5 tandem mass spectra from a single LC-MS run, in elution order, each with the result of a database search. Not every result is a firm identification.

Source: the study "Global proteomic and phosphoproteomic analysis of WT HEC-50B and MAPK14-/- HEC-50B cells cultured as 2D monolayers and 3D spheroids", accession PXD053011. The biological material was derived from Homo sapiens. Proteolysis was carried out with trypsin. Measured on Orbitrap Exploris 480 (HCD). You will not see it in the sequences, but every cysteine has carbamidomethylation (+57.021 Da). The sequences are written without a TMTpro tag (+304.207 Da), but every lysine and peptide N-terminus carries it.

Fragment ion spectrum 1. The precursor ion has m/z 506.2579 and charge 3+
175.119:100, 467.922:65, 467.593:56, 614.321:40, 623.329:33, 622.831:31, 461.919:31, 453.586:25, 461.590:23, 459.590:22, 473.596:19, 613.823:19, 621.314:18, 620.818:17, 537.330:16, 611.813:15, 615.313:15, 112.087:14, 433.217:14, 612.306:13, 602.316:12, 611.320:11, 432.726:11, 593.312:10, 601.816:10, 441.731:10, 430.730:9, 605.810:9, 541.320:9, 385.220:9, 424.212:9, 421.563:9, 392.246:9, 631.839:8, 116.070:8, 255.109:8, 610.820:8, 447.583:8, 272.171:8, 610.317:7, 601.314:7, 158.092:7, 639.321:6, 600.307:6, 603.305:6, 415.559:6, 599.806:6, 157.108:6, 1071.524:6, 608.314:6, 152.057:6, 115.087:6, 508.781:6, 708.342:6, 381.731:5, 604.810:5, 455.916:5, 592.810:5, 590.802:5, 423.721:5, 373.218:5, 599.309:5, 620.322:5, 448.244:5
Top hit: SQS[Phospho]RDRLDR - highly likely, 90%
From protein: GAS2-like protein 1 (GAS2L1, Q99501)
Labelled peaks:
175.119:100 = y1, 467.922:65 = unknown, 467.593:56 = unknown, 614.321:40 = b7^2, 623.329:33 = b8-98^2 isotope, 622.831:31 = b8-98^2, 461.919:31 = unknown, 453.586:25 = unknown, 461.590:23 = unknown, 459.590:22 = unknown, 473.596:19 = precursor-98^3, 613.823:19 = unknown, 621.314:18 = unknown, 620.818:17 = unknown, 537.330:16 = unknown, 611.813:15 = unknown, 615.313:15 = unknown, 112.087:14 = immonium R-17, 433.217:14 = unknown, 612.306:13 = unknown, 602.316:12 = unknown, 611.320:11 = unknown, 432.726:11 = unknown, 593.312:10 = unknown, 601.816:10 = unknown, 441.731:10 = unknown, 430.730:9 = b5-98^2, 605.810:9 = b7-17^2, 541.320:9 = y4-18, 385.220:9 = y3-18, 424.212:9 = unknown, 421.563:9 = unknown, 392.246:9 = b1, 631.839:8 = unknown, 116.070:8 = unknown, 255.109:8 = unknown, 610.820:8 = unknown, 447.583:8 = unknown, 272.171:8 = unknown, 610.317:7 = unknown, 601.314:7 = unknown, 158.092:7 = y1-17, 639.321:6 = unknown, 600.307:6 = unknown, 603.305:6 = unknown, 415.559:6 = unknown, 599.806:6 = unknown, 157.108:6 = y1-18, 1071.524:6 = unknown, 608.314:6 = unknown, 152.057:6 = unknown, 115.087:6 = unknown, 508.781:6 = b6-98^2, 708.342:6 = unknown, 381.731:5 = unknown, 604.810:5 = unknown, 455.916:5 = unknown, 592.810:5 = unknown, 590.802:5 = unknown, 423.721:5 = unknown, 373.218:5 = b4-98^2, 599.309:5 = unknown, 620.322:5 = unknown, 448.244:5 = unknown

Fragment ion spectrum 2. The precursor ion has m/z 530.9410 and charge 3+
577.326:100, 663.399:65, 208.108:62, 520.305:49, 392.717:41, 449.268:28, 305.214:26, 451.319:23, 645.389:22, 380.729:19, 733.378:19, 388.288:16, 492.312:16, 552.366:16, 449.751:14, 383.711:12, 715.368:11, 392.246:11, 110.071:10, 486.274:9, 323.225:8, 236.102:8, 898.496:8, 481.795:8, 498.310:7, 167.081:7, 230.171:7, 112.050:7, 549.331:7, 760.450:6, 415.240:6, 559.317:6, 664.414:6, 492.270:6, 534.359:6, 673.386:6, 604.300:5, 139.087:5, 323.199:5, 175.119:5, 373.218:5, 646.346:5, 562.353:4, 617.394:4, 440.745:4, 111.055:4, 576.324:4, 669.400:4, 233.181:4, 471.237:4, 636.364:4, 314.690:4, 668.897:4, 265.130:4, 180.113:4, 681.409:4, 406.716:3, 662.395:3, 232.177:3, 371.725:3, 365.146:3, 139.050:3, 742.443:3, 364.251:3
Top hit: no peptide assigned

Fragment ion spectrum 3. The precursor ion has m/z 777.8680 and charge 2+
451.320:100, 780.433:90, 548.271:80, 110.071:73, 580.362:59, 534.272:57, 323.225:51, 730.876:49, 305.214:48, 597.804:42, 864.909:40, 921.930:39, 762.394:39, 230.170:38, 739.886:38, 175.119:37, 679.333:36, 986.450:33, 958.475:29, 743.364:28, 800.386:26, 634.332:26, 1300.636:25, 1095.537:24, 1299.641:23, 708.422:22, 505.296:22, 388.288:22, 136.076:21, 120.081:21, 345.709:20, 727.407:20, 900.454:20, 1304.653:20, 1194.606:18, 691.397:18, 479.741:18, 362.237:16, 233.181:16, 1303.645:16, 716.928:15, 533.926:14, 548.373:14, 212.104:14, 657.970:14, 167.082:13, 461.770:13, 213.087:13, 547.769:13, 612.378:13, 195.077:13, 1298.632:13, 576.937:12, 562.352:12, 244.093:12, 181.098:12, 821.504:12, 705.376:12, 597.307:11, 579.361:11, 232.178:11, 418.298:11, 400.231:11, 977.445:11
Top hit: LSGT[Phospho]GS[Phospho]AGATIR - less likely, 30% or LS[Phospho]GTGS[Phospho]AGATIR - less likely, 15% or LSGT[Phospho]GSAGAT[Phospho]IR - less likely, 10% or other - about even, 45%
These differ only in where the modification sits.
Labelled peaks under the best match:
451.320:100 = unknown, 780.433:90 = unknown, 548.271:80 = unknown, 110.071:73 = unknown, 580.362:59 = unknown, 534.272:57 = unknown, 323.225:51 = unknown, 730.876:49 = unknown, 305.214:48 = intact tag, 597.804:42 = unknown, 864.909:40 = unknown, 921.930:39 = unknown, 762.394:39 = unknown, 230.170:38 = unknown, 739.886:38 = unknown, 175.119:37 = y1, 679.333:36 = unknown, 986.450:33 = unknown, 958.475:29 = unknown, 743.364:28 = b4, 800.386:26 = b5, 634.332:26 = unknown, 1300.636:25 = unknown, 1095.537:24 = unknown, 1299.641:23 = unknown, 708.422:22 = unknown, 505.296:22 = unknown, 388.288:22 = unknown, 136.076:21 = unknown, 120.081:21 = unknown, 345.709:20 = unknown, 727.407:20 = unknown, 900.454:20 = unknown, 1304.653:20 = unknown, 1194.606:18 = unknown, 691.397:18 = unknown, 479.741:18 = unknown, 362.237:16 = unknown, 233.181:16 = unknown, 1303.645:16 = unknown, 716.928:15 = unknown, 533.926:14 = unknown, 548.373:14 = unknown, 212.104:14 = unknown, 657.970:14 = unknown, 167.082:13 = unknown, 461.770:13 = unknown, 213.087:13 = unknown, 547.769:13 = unknown, 612.378:13 = unknown, 195.077:13 = unknown, 1298.632:13 = unknown, 576.937:12 = unknown, 562.352:12 = b3, 244.093:12 = unknown, 181.098:12 = unknown, 821.504:12 = unknown, 705.376:12 = unknown, 597.307:11 = unknown, 579.361:11 = unknown, 232.178:11 = unknown, 418.298:11 = b1, 400.231:11 = unknown, 977.445:11 = unknown

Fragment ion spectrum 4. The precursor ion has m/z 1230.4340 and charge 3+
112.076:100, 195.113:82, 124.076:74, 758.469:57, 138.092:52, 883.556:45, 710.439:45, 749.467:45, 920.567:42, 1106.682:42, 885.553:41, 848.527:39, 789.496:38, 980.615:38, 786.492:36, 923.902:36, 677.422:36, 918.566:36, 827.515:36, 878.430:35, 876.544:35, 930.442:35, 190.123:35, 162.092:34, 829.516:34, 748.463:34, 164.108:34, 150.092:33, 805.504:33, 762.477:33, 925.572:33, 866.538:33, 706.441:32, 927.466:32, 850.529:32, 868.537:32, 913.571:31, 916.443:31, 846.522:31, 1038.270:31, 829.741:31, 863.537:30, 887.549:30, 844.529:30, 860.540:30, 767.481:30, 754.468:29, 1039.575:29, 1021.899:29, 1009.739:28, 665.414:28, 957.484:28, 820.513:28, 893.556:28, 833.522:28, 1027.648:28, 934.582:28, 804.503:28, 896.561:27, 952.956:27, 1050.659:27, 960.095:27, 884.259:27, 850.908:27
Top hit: no reliable match

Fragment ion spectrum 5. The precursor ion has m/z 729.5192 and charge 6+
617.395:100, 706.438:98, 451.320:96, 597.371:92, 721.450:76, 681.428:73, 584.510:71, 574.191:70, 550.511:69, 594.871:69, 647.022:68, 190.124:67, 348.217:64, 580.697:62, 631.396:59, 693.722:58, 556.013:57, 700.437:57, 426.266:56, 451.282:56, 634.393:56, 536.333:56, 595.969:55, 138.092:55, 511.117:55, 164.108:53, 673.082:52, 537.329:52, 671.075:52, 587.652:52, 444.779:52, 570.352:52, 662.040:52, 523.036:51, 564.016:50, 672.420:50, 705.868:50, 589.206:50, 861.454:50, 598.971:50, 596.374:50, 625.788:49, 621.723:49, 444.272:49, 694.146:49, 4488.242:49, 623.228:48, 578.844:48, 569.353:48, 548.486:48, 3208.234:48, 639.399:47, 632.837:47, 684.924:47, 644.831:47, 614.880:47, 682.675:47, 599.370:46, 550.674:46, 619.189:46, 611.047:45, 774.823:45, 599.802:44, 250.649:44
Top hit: unidentified